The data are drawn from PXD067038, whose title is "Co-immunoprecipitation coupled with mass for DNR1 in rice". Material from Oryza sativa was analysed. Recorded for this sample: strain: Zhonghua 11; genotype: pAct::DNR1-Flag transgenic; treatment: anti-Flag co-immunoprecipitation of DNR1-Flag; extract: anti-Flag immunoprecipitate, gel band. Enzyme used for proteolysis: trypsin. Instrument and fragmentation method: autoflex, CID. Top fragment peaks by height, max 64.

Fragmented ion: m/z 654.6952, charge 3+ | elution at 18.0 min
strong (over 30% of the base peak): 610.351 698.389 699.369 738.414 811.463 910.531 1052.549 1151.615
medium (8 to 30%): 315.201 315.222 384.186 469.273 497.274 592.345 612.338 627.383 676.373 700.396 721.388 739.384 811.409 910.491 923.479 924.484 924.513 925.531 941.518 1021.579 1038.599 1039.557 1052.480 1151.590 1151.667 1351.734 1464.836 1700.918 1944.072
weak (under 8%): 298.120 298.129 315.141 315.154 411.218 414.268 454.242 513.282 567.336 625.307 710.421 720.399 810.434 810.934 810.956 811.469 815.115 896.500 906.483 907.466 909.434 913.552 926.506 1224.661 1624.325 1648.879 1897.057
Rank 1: SPAQILQWQVLS(-18.01)NTVPAK, probability 0.50 / SPAQILQWQVLSNT(-18.01)VPAK, probability 0.35
Protein match: Kappa-casein (CSN3, P02668)
Residues: 90-107
Taxon: Bos taurus
Annotated peaks, taking the likeliest candidate: 315.141: internal QW | 315.201: y3 | 384.186: b4 | 414.268: y4 | 469.273: a5 | 497.274: b5 | 592.345: b6-H2O | 610.351: b6 | 612.338: y6-NH3 | 698.389: y7 | 710.421: a7 | 720.399: b7-H2O | 721.388: b7-NH3 | 738.414: b7 | 811.469: y8 | 896.500: a8 | 906.483: b8-H2O | 907.466: b8-NH3 | 910.531: y9 | 924.484: b8 | 1021.579: y10-NH3 | 1038.599: y10 | 1052.549: b9 | 1151.615: b10 | 1224.661: y11